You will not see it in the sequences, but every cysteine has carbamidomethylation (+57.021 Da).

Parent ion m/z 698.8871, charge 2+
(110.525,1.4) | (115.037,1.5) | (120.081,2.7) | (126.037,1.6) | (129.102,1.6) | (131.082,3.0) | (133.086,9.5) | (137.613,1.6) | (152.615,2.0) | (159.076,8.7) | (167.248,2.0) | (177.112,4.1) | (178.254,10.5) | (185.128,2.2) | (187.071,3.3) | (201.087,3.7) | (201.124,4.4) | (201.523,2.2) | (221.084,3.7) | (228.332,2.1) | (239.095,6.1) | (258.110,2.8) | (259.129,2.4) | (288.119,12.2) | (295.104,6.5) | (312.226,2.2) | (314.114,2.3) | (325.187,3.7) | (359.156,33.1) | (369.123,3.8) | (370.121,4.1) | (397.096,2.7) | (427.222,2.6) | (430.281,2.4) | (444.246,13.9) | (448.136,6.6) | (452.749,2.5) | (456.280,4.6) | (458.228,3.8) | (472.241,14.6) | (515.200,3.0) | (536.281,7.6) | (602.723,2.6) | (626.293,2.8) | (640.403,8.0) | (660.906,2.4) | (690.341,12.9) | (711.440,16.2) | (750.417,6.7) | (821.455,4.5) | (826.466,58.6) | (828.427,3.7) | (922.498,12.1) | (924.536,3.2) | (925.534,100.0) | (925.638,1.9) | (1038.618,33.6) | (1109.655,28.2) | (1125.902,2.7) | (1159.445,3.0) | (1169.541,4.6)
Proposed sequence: TGEAIVDAALSALR(+10)
Confidence: 99%
Formula: C53[13C]6H103N13[15N]4O21
Precursor error: -0.0 ppm
Intensity explained: 67%
Bond coverage: 9 of 13
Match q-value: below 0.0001
Stretches of unproven order: T1-G2, A9-L10, S11-L13
Assignments:
(110.525,1.4) "unassigned" | (115.037,1.5) "unassigned" | (120.081,2.7) "unassigned" | (126.037,1.6) "unassigned" | (129.102,1.6) "unassigned" | (131.082,3.0) "a2" | (133.086,9.5) "unassigned" | (137.613,1.6) "unassigned" | (152.615,2.0) "unassigned" | (159.076,8.7) "b2" | (167.248,2.0) "unassigned" | (177.112,4.1) "unassigned" | (178.254,10.5) "unassigned" | (185.128,2.2) "y1" | (187.071,3.3) "internal-GE" | (201.087,3.7) "internal-EA" | (201.124,4.4) "internal-LS" | (201.523,2.2) "unassigned" | (221.084,3.7) "unassigned" | (228.332,2.1) "unassigned" | (239.095,6.1) "unassigned" | (258.110,2.8) "internal-GEA" | (259.129,2.4) "unassigned" | (288.119,12.2) "b3" | (295.104,6.5) "unassigned" | (312.226,2.2) "unassigned" | (314.114,2.3) "unassigned" | (325.187,3.7) "unassigned" | (359.156,33.1) "b4" | (369.123,3.8) "unassigned" | (370.121,4.1) "unassigned" | (397.096,2.7) "unassigned" | (427.222,2.6) "unassigned" | (430.281,2.4) "unassigned" | (444.246,13.9) "a5" | (448.136,6.6) "unassigned" | (452.749,2.5) "unassigned" | (456.280,4.6) "y4" | (458.228,3.8) "unassigned" | (472.241,14.6) "b5" | (515.200,3.0) "unassigned" | (536.281,7.6) "unassigned" | (602.723,2.6) "unassigned" | (626.293,2.8) "unassigned" | (640.403,8.0) "y6" | (660.906,2.4) "unassigned" | (690.341,12.9) "unassigned" | (711.440,16.2) "y7" | (750.417,6.7) "unassigned" | (821.455,4.5) "unassigned" | (826.466,58.6) "y8" | (828.427,3.7) "unassigned" | (922.498,12.1) "unassigned" | (924.536,3.2) "unassigned" | (925.534,100.0) "y9" | (925.638,1.9) "unassigned" | (1038.618,33.6) "y10" | (1109.655,28.2) "y11" | (1125.902,2.7) "unassigned" | (1159.445,3.0) "unassigned" | (1169.541,4.6) "unassigned"

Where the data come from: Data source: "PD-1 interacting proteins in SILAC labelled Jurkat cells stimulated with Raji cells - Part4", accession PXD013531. The sample originates from Homo sapiens. Recorded for this sample: strain: Jurkat T cells with heavy-labelled Raji B cells; material: PD-1-OST affinity-purified complexes from cell lysate; extract: Strep-Tactin affinity purification. Peptides were produced with trypsin as the protease. MS/MS acquired on Orbitrap Fusion Lumos. Fragments with a clear isotope pattern were recalculated as singly charged ions.